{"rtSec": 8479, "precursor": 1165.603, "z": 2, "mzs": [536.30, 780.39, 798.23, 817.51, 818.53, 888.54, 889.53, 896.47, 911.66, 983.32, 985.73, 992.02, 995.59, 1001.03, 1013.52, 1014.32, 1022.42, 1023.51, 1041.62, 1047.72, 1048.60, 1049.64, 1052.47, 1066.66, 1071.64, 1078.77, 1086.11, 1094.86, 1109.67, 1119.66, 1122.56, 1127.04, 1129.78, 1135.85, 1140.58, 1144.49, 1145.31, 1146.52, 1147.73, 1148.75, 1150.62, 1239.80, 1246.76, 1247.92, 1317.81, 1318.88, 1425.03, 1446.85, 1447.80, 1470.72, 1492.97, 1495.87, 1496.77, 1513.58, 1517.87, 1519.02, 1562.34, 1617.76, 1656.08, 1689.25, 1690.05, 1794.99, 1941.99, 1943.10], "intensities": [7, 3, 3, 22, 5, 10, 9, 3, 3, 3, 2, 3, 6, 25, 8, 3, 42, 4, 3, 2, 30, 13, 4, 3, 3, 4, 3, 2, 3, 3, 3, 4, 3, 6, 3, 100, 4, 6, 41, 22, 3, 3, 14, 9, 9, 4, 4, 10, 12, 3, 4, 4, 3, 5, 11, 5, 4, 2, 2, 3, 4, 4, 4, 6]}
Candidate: SSIPAADK[+43.0058]AEAVVC[+57.0215]APALFLEK (85%); alternatively something else (15%)
Modifications: carbamylation on K8 and carbamidomethylation on C14
Chemical formula: C103H168N26O33S
Calculated monoisotopic mass: 2329.1988 Da
Explained intensity: 52%
Backbone bonds with an ion: 12 of 21
Source protein: Triosephosphate isomerase (tpiA, P27876)
Position in protein: 28-49
What each peak is: 1022.42 y19^2 | 1147.73 y10 | 1048.60 y9 | 1148.75 y10 M+1 | 817.51 y7 | 1246.76 y11 | 1049.64 y9 M+1 | 1517.87 y14 | 888.54 y8 | 1446.85 y13 | 1317.81 y12 | 1247.92 y11 M+1 | 1013.52 b10 | 536.30 y4 | 995.59 b10-18 | 818.53 y7 M+1 | 1519.02 y14 M+1 | 1078.77 y20^2 | 1495.87 b15-18 | 1318.88 y12 M+1 | 1941.99 b19 | 1794.99 b18 | 1014.32 b10 M+1 | 1066.66 b11-18

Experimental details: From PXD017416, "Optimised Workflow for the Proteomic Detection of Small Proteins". organism=Bacillus subtilis subsp. subtilis str. 168. Digestion of the proteins employed trypsin. Fragment ions were generated by CID. Fragment m/z values are accurate only to about 0.5.